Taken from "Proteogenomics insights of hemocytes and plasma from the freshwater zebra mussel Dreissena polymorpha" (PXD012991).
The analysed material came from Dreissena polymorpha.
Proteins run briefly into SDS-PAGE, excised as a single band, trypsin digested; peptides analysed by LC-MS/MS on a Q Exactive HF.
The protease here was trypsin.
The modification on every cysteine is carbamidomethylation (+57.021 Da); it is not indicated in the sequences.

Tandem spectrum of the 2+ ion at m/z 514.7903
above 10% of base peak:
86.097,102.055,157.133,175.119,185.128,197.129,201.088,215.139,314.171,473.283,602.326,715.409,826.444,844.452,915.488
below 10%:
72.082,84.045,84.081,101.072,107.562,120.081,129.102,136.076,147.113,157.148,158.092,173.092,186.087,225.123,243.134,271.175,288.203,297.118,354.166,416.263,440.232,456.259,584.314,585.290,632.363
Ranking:
  LAELEGQLR (confident)
Mods: none
Formula: C44H77N13O15
Monoisotopic mass: 1027.5662 Da
Source protein: Myosin motor domain-containing protein (DPMN_026642, A0A9D4RDQ0)
Position in protein: 1694-1702
Measured neutral mass: 1027.566 Da
Stretches of unproven order: none
Assignments:
84.045 E-H2O immonium
86.097 L/I immonium
101.072 Q immonium
102.055 E immonium
157.133 a2
158.092 y1-NH3
173.092 internal-AE-CO
175.119 y1
185.128 b2
186.087 internal-GQ
201.088 internal-AE
215.139 internal-EL-CO
225.123 internal-EL-H2O
243.134 internal-EL
271.175 y2-NH3
288.203 y2
314.171 b3
416.263 y3
456.259 y4-NH3
473.283 y4
584.314 y5-H2O
602.326 y5
715.409 y6
826.444 y7-H2O
844.452 y7
915.488 y8